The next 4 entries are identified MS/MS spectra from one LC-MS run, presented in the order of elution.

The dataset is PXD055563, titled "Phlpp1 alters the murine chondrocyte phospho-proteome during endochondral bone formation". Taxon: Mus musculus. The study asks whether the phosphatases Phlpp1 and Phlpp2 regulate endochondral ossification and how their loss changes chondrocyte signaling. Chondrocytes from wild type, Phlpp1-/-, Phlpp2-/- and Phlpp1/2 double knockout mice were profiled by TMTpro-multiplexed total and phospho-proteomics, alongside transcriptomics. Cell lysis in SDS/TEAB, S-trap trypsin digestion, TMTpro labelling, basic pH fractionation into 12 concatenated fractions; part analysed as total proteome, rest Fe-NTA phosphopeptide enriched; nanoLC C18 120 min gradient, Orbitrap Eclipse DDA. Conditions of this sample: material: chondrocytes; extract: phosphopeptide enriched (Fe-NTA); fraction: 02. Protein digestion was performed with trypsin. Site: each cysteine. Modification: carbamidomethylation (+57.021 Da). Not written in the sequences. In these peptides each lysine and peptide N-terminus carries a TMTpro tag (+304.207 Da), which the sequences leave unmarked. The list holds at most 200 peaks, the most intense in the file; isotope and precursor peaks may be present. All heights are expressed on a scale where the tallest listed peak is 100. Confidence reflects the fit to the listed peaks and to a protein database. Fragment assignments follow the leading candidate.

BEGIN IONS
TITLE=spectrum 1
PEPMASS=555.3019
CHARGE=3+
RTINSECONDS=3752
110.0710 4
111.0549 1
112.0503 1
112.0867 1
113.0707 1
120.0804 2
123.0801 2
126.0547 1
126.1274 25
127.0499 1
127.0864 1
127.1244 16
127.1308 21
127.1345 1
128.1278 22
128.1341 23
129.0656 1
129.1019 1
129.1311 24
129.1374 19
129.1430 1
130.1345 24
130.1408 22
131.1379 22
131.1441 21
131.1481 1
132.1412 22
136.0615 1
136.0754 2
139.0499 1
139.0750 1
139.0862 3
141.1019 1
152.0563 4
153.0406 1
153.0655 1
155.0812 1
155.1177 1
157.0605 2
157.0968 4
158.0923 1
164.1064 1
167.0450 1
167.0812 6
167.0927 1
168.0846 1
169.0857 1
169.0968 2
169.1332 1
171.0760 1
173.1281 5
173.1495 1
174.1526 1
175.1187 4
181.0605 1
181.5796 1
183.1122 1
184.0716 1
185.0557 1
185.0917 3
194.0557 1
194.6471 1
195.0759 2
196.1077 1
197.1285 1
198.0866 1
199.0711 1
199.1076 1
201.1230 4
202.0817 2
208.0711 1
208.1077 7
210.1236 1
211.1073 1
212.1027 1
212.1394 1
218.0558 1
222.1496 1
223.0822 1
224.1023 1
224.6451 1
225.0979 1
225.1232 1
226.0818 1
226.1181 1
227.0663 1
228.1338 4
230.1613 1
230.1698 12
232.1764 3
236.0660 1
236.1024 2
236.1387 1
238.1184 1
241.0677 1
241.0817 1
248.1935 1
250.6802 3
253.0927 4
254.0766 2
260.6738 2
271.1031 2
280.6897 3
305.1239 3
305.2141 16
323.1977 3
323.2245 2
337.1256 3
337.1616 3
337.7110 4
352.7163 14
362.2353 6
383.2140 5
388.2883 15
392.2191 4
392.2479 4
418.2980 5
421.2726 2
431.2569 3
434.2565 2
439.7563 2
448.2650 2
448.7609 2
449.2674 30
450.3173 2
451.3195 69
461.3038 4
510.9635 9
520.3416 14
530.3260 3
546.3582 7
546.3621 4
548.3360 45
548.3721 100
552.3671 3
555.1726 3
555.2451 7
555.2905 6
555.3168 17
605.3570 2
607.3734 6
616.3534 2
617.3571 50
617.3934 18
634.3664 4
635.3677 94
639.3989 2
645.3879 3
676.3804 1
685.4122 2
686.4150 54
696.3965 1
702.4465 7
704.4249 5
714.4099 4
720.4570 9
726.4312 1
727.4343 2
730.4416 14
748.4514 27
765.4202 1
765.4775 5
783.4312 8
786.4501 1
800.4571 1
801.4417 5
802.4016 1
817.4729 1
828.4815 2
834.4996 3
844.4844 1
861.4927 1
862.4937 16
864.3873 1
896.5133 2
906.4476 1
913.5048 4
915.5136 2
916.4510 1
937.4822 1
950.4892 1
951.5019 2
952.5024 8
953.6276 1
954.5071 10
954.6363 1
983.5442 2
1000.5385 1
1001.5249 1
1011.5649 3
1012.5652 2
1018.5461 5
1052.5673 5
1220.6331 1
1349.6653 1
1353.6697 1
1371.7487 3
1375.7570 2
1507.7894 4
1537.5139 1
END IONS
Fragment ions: 451.3195 (y_1 +K), 548.3721 (y_2 +P), 802.4016 (y_4 +SS[Phospho]), 916.4510 (y_5 +N), 362.2353 (b_1 +G), 449.2674 (b_2 +S), 548.3360 (b_3 +V), 635.3677 (b_4 +S), 748.4514 (b_5 +L), 862.4937 (b_6 +N), 617.3934 (y_3-H3PO4), 704.4249 (y_4-H3PO4), 352.7163 (y_4-H3PO4 2+), 431.2569 (b_2-H2O), 530.3260 (b_3-H2O), 617.3571 (b_4-H2O), 730.4416 (b_5-H2O), 844.4844 (b_6-H2O), 1018.5461 (b_8-H3PO4), 421.2726 (a_2), 520.3416 (a_3), 607.3734 (a_4), 720.4570 (a_5), 834.4996 (a_6), 173.1281 (int(SL-CO)), 183.1122 (int(SL-H2O)), 184.0716 (int(NS-H2O)), 201.1230 (int(SL)), 202.0817 (int(NS)), 228.1338 (int(LN)), 305.2141 (intact tag), 126.1274 (tag reporter), 127.1244 (tag reporter), 127.1308 (tag reporter), 127.1345 (tag reporter), 128.1278 (tag reporter), 128.1341 (tag reporter), 129.1311 (tag reporter), 129.1374 (tag reporter), 129.1430 (tag reporter), 130.1345 (tag reporter), 130.1408 (tag reporter), 131.1379 (tag reporter), 131.1441 (tag reporter), 131.1481 (tag reporter), 132.1412 (tag reporter)
Peptide candidates:
- GSVSLNSS[Phospho]PK (0.95)
Share of listed intensity explained: 67% | Protein: Mitogen-activated protein kinase kinase kinase 20 (Map3k20, Q9ESL4) | Position in protein: 684-693 | Precursor neutral mass: 1662.884 Da | Order taken from the database: S7-S8

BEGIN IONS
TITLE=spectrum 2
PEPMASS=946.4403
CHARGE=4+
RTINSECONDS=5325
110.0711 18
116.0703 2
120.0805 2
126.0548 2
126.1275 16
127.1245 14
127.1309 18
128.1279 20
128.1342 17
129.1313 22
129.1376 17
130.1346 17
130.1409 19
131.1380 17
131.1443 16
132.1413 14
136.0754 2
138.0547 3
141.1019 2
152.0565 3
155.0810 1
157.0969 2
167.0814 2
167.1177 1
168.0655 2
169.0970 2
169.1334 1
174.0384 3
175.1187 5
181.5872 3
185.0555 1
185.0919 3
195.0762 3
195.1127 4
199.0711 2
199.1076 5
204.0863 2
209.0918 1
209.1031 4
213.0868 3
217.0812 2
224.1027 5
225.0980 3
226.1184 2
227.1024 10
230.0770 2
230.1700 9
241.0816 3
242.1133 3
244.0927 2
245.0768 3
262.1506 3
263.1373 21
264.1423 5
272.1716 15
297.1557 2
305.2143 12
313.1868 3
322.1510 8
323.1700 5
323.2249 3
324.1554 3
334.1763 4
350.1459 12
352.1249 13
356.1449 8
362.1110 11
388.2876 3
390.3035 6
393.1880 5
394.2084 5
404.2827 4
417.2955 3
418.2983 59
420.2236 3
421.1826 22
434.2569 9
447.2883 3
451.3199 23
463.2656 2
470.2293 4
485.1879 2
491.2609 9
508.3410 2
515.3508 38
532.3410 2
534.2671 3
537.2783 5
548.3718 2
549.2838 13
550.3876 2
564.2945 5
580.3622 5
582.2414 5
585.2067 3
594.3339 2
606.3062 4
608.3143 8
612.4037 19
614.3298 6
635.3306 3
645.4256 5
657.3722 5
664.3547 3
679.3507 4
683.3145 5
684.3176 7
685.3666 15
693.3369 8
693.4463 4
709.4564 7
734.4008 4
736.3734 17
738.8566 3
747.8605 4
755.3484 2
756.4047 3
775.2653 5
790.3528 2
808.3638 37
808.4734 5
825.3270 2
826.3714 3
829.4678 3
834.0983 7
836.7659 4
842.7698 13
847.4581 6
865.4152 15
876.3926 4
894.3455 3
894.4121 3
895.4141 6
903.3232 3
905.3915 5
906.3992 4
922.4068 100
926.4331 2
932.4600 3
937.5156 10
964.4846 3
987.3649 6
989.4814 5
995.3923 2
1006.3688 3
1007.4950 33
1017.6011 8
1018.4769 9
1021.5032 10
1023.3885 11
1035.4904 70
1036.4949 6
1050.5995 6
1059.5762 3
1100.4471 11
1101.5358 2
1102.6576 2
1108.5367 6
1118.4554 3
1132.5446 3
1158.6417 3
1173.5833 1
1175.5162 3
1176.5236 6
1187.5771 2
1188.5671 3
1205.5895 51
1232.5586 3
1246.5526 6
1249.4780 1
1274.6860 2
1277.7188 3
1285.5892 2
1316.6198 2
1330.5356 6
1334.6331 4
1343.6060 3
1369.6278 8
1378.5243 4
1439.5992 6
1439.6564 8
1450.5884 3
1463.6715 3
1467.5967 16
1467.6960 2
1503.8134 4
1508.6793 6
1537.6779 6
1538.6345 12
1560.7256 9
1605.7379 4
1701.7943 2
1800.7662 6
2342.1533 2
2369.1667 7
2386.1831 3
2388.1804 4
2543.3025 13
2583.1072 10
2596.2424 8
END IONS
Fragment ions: 175.1187 (y_1 +R), 262.1506 (y_2 +S), 537.2783 (y_4 +FQ), 608.3143 (y_5 +A), 679.3507 (y_6 +A), 736.3734 (y_7 +G), 865.4152 (y_8 +E), 964.4846 (y_9 +V), 1021.5032 (y_10 +G), 1108.5367 (y_11 +S), 1205.5895 (y_12 +P), 1334.6331 (y_13 +E), 1463.6715 (y_14 +E), 1560.7256 (y_15 +P), 418.2983 (b_1 +L), 515.3508 (b_2 +P), 612.4037 (b_3 +P), 709.4564 (b_4 +P), 1102.6576 (b_8), 1187.5771 (y_12-H2O), 1188.5671 (y_12-NH3), 1316.6198 (y_13-H2O), 2583.1072 (y_24-H3PO4), 390.3035 (a_1), 224.1027 (int(PSG-H2O)), 242.1133 (int(PSG)), 297.1557 (int(PQA)), 323.1700 (int(PPQ)), 324.1554 (int(PPE)), 356.1449 (int(PEE)), 394.2084 (int(PPQA)), 420.2236 (int(PPPQ)), 485.1879 (int(PEEE)), 491.2609 (int(PPPQA)), 582.2414 (int(PPEEE)), 614.3298 (int(PPPPPQ)), 120.0805 (immonium F), 305.2143 (intact tag), 126.1275 (tag reporter), 127.1245 (tag reporter), 127.1309 (tag reporter), 128.1279 (tag reporter), 128.1342 (tag reporter), 129.1313 (tag reporter), 129.1376 (tag reporter), 130.1346 (tag reporter), 130.1409 (tag reporter), 131.1380 (tag reporter), 131.1443 (tag reporter), 132.1413 (tag reporter)
Peptide candidates:
- LPPPPPQAPPEEENES[Phospho]EPEEPSGVEGAAFQSR (0.99)
Share of listed intensity explained: 37% | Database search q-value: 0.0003 | Protein: Lysine-specific histone demethylase 1A (Kdm1a, Q6ZQ88) | Position in protein: 152-183 | Precursor neutral mass: 3781.732 Da | Order taken from the database: P5-A8, P9-E17, F29-Q30

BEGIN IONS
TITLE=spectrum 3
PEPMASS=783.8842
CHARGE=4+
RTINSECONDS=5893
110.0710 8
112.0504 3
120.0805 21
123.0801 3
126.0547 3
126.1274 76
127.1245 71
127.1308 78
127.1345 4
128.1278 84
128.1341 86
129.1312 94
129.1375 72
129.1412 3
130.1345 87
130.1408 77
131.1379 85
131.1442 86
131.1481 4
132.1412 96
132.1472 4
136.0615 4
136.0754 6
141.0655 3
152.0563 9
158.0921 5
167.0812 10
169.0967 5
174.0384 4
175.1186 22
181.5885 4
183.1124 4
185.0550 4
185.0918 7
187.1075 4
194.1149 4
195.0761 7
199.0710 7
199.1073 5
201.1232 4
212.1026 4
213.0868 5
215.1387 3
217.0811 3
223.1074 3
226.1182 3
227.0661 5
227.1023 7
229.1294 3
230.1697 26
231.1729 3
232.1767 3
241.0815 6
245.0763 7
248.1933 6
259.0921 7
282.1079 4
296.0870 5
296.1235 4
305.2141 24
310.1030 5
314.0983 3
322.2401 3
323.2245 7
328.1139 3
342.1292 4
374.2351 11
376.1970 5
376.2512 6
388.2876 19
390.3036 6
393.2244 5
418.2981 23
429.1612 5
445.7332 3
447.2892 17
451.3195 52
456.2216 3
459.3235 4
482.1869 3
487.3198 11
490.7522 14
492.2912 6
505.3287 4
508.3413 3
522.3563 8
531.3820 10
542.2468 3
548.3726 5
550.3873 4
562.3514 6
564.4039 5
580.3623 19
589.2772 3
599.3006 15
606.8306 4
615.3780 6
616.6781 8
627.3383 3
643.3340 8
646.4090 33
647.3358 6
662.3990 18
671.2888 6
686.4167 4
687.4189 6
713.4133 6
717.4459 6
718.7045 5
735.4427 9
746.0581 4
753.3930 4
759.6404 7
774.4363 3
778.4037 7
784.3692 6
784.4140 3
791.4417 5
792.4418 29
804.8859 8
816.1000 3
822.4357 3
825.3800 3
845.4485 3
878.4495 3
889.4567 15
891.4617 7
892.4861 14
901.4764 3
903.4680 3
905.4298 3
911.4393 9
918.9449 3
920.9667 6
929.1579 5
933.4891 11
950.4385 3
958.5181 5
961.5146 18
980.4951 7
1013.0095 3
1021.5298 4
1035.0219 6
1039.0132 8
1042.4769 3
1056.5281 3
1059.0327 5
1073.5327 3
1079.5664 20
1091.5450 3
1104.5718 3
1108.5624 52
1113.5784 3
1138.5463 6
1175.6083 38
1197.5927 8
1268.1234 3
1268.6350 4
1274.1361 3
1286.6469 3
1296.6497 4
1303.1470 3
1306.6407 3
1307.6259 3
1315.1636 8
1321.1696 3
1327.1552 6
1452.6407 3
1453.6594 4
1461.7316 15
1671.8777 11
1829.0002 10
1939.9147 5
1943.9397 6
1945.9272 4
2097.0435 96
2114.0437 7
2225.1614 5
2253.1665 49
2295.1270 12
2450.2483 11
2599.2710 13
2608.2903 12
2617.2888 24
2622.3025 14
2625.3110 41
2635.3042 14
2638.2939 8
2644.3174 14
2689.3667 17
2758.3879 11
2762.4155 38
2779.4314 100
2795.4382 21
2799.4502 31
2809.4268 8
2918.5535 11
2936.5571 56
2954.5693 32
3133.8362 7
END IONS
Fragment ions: 175.1186 (y_1 +R), 393.2244 (y_3 +FA), 492.2912 (y_4 +V), 662.3990 (y_6 +GL), 791.4417 (y_7 +E), 892.4861 (y_8 +T), 1021.5298 (y_9 +E), 1108.5624 (y_10 +S), 158.0921 (y_1-NH3), 229.1294 (y_2-NH3), 376.1970 (y_3-NH3), 1091.5450 (y_10-NH3), 2450.2483 (y_19-H3PO4), 487.3198 (b_2-H3PO4), 713.4133 (b_4-H3PO4), 606.8306 (b_8-H3PO4 2+), 120.0805 (immonium F), 305.2141 (intact tag), 126.1274 (tag reporter), 127.1245 (tag reporter), 127.1308 (tag reporter), 127.1345 (tag reporter), 128.1278 (tag reporter), 128.1341 (tag reporter), 129.1312 (tag reporter), 129.1375 (tag reporter), 129.1412 (tag reporter), 130.1345 (tag reporter), 130.1408 (tag reporter), 131.1379 (tag reporter), 131.1442 (tag reporter), 131.1481 (tag reporter), 132.1412 (tag reporter), 132.1472 (tag reporter)
Peptide candidates:
- S[Phospho]LPELDRDKS[Phospho]DSETEGLVFAR (0.90)
Share of listed intensity explained: 43% | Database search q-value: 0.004 | Protein: Erythrocyte membrane protein band 4.1 like 1 (Epb41l1, E9PV14) | Position in protein: 1316-1336 | Precursor neutral mass: 3131.508 Da | Order taken from the database: S1-D11, G16-L17, F19-A20

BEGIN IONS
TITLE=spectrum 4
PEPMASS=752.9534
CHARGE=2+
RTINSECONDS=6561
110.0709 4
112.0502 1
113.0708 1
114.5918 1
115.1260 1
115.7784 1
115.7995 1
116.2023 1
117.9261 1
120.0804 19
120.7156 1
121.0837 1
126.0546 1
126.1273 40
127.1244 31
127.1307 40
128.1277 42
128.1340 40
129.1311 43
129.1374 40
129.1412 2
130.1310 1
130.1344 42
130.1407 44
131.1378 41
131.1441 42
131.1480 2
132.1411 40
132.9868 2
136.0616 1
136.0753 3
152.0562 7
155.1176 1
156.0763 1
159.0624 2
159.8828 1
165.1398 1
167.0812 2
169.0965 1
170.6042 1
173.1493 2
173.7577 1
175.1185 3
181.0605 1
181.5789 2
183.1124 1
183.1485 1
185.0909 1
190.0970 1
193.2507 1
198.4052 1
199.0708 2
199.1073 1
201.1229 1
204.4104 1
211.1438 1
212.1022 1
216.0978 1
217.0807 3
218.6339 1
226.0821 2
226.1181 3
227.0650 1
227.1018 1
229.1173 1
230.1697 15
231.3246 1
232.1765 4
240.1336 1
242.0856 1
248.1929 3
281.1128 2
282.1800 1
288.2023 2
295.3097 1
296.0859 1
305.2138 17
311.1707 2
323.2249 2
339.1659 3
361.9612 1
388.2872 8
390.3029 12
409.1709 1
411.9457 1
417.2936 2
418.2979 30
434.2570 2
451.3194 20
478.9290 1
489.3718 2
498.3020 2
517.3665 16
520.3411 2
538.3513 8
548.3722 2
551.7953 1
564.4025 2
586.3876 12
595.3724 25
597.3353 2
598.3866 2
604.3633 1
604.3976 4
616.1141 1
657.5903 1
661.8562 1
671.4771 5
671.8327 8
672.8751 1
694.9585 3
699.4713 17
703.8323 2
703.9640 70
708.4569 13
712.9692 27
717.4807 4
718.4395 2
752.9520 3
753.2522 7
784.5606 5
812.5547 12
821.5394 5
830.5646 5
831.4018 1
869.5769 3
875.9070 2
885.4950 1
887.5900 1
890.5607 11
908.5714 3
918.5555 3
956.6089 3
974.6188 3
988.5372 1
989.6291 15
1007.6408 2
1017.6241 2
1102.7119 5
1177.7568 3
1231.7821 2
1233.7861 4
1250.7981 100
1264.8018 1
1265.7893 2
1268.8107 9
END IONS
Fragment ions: 451.3194 (y_1 +K), 538.3513 (y_2 +S), 595.3724 (y_3 +G), 708.4569 (y_4 +I), 821.5394 (y_5 +L), 988.5372 (y_6 +S[Phospho]), 418.2979 (b_1 +L), 517.3665 (b_2 +V), 520.3411 (y_2-H2O), 890.5607 (y_6-H3PO4), 989.6291 (y_7-H3PO4), 586.3876 (b_3-H3PO4), 699.4713 (b_4-H3PO4), 812.5547 (b_5-H3PO4), 869.5769 (b_6-H3PO4), 956.6089 (b_7-H3PO4), 390.3029 (a_1), 489.3718 (a_2), 703.9640 (p-H3PO4 2+), 752.9520 (p 2+), 305.2138 (intact tag), 126.1273 (tag reporter), 127.1244 (tag reporter), 127.1307 (tag reporter), 128.1277 (tag reporter), 128.1340 (tag reporter), 129.1311 (tag reporter), 129.1374 (tag reporter), 129.1412 (tag reporter), 130.1310 (tag reporter), 130.1344 (tag reporter), 130.1407 (tag reporter), 131.1378 (tag reporter), 131.1441 (tag reporter), 131.1480 (tag reporter), 132.1411 (tag reporter)
Peptide candidates:
- LVS[Phospho]LIGSK (0.99)
Share of listed intensity explained: 68% | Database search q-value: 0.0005 | Protein: Proteasome subunit alpha type-1 (Psma1, Q9R1P4) | Position in protein: 108-115 | Precursor neutral mass: 1503.892 Da | Order taken from the database: none